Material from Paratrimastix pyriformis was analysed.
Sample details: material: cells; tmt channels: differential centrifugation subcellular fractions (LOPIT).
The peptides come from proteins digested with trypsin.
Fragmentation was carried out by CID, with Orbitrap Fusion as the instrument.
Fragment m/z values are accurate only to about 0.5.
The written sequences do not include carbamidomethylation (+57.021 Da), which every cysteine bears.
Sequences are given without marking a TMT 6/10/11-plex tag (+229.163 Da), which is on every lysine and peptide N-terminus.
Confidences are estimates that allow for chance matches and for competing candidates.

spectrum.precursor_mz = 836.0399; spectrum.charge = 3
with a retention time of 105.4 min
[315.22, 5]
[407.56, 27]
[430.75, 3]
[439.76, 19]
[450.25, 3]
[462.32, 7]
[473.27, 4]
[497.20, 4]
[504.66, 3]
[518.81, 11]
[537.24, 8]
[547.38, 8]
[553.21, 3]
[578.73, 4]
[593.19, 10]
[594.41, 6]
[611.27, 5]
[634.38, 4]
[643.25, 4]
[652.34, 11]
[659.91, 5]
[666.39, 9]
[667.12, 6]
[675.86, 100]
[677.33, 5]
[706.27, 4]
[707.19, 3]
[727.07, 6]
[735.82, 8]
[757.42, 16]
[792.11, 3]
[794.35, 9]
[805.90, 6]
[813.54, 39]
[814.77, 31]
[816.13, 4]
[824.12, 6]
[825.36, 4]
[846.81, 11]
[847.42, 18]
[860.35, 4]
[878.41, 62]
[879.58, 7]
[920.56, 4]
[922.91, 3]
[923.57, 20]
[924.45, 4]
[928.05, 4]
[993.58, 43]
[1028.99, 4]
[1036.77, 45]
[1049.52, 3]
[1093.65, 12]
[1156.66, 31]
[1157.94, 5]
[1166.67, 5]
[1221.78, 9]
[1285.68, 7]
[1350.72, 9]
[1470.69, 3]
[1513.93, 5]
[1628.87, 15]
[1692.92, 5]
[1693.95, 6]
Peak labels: y7++ (439.76), y3+ (450.25), y8++ (497.20), b6++ (518.81), y4+ (537.24), b2+ (553.21), y9++ (578.73), y10++ (643.25), y5+ (652.34), b3+ (666.39), b9++ (675.86), y12++ (735.82), b10++ (757.42), b4+ (794.35), y7-H2O+ (860.35), y7+ (878.41), y7+ iso1 (879.58), b5+ (923.57), b5+ iso1 (924.45), b13++ (928.05), y8+ (993.58), b15++ (1028.99), b6+ (1036.77), b7+ (1093.65), y9+ (1156.66), b17++ (1166.67), b8+ (1221.78), y10+ (1285.68), b9+ (1350.72), y12+ (1470.69), b10+ (1513.93), b11+ (1628.87)
Candidate peptides: {"YCIQELGQEYDPEDSQM(ox)R": 0.99}
Chemical formula: C102[13C]4H161N26[15N]O39S2
Theoretical neutral mass: 2505.0991 Da
Error: -0.5 ppm
Intensity explained: 66%
Protein: Ankyrin repeat protein (PAPYR_10338, A0ABQ8U654)
Species: Paratrimastix pyriformis
Precursor neutral mass: 2505.098 Da